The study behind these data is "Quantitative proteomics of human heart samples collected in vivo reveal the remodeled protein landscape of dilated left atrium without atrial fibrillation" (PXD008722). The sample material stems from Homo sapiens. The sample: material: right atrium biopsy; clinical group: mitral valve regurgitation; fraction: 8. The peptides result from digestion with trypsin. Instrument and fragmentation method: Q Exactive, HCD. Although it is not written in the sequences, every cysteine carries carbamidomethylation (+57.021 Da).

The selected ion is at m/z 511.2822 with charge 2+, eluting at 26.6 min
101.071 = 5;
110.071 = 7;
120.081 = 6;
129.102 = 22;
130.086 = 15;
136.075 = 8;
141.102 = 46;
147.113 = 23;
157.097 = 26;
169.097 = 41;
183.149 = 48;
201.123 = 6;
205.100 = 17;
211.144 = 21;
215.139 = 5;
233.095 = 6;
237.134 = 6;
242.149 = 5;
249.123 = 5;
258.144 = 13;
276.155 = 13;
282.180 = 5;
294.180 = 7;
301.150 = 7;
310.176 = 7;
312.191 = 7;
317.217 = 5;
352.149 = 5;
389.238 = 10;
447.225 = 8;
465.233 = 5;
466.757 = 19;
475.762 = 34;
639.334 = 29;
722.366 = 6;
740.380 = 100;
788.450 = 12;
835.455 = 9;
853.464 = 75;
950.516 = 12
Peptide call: APLTYSLEK
Reliability: 0.99
Other contenders: none found
PTMs: none | Share of listed intensity explained: 83% | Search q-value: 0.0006 | Protein: Myomesin-3 (MYOM3, Q5VTT5) | Species: Homo sapiens
Identified fragments: y1-H2O 129.10 | y1-NH3 130.09 | immonium Y 136.08 | a2 141.10 | y1 147.11 | b2 169.10 | int PL-CO 183.15 | int SL 201.12 | int PL 211.14 | int LT 215.14 | y2-H2O 258.14 | y2 276.16 | b3 282.18 | int PLT-H2O 294.18 | int PLT 312.19 | int TYS 352.15 | y3 389.24 | int LTYS 465.23 | y8-H2O^2 466.76 | y8^2 475.76 | y5 639.33 | y6-H2O 722.37 | y6 740.38 | y7-H2O 835.46 | y7 853.46 | y8 950.52